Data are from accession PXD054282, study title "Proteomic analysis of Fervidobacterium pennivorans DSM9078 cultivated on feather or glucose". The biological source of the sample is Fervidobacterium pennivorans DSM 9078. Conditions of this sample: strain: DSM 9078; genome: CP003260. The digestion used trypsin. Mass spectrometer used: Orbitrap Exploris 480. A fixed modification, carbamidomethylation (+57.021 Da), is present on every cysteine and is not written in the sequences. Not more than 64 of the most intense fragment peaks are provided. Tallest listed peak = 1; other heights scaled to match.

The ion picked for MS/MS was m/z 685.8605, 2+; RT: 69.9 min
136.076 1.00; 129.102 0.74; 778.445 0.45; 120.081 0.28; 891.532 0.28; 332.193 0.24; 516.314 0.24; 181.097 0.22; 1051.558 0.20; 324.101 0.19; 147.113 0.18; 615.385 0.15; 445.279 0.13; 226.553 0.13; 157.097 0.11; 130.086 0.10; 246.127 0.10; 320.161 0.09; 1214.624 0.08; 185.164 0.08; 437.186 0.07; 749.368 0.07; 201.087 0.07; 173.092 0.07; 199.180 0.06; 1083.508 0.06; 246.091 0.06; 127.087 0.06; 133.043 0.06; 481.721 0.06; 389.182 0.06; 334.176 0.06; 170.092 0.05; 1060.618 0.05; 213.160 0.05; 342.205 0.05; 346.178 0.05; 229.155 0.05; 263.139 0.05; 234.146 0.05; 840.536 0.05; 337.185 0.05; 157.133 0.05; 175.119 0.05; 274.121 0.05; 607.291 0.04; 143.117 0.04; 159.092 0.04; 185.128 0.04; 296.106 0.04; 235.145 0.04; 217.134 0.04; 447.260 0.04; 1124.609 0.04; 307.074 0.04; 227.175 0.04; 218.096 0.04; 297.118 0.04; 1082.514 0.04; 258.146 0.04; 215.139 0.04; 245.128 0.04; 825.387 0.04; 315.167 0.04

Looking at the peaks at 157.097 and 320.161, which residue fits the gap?
The peaks are 163.064 apart, matching tyrosine (Y) with residue mass 163.063.

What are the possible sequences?
GVYCIYVAIGQK - 99%

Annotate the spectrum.
147.113 (y1) | 332.193 (y3) | 445.279 (y4) | 516.314 (y5) | 615.385 (y6) | 778.445 (y7) | 891.532 (y8) | 1051.558 (y9) | 1214.624 (y10) | 157.097 (b2) | 320.161 (b3) | 130.086 (y1-NH3) | 258.146 (y2-NH3) | 315.167 (y3-NH3) | 129.102 (a2) | 157.133 (int AI-CO) | 185.128 (int AI) | 235.145 (int VY-CO) | 246.127 (int CI-CO) | 263.139 (int VY) | 274.121 (int CI) | 296.106 (int YC-CO) | 324.101 (int YC) | 334.176 (int YVA) | 437.186 (int YCI) | 447.260 (int IYVA) | 133.043 (immonium C(cam)) | 136.076 (immonium Y)